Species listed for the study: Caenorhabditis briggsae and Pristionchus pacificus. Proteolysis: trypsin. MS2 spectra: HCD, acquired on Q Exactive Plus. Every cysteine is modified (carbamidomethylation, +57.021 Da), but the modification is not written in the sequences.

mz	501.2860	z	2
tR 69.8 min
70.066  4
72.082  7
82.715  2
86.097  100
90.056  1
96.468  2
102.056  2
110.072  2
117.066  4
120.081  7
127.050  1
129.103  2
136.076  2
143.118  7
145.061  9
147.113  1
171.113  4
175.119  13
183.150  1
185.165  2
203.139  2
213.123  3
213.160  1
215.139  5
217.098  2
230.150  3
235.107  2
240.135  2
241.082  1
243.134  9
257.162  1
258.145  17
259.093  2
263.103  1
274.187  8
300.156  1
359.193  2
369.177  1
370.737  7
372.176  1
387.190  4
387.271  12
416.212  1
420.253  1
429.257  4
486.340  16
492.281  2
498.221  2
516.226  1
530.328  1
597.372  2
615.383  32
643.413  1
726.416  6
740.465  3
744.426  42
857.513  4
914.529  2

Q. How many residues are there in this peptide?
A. 9 amino acid residues.

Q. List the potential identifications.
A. SGLEEVLVR
Est. probability: 99%

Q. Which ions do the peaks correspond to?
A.
* 86.10 = immonium L/I
* 744.43 = y6
* 615.38 = y5
* 258.15 = b3
* 486.34 = y4
* 175.12 = y1
* 387.27 = y3
* 243.13 = internal-LE
* 145.06 = b2
* 274.19 = y2
* 143.12 = internal-GL-CO
* 72.08 = immonium V
* 726.42 = y6-H2O
* 215.14 = internal-LE-CO
* 387.19 = b4
* 171.11 = internal-GL
* 857.51 = y7
* 429.26 = y7++
* 117.07 = a2
* 230.15 = a3
* 359.19 = a4
* 914.53 = y8
* 492.28 = p-H2O++
* 259.09 = internal-EE
* 185.17 = internal-VL-CO
* 498.22 = b5-H2O
* 240.14 = b3-H2O
* 102.06 = immonium E
* 597.37 = y5-H2O
* 300.16 = internal-GLE
* 372.18 = internal-LEE
* 213.16 = internal-VL
* 369.18 = b4-H2O
* 257.16 = y2-NH3
* 516.23 = b5
* 127.05 = b2-H2O
* 420.25 = y7-H2O++
* 241.08 = internal-EE-H2O

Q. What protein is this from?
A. Vit-6 (WBGene00278499, A0A2A6BXK3, Pristionchus pacificus), residues 781 to 789; the same sequence is also encoded elsewhere (other genes: 4).

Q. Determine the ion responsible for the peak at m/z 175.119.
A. The ion y1 gives the peak at m/z 175.119; it corresponds to the last residue (R), charge 1+.

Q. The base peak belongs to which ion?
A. The peak at m/z 86.097 is assigned to immonium L/I, which represents the immonium ion of leucine or isoleucine.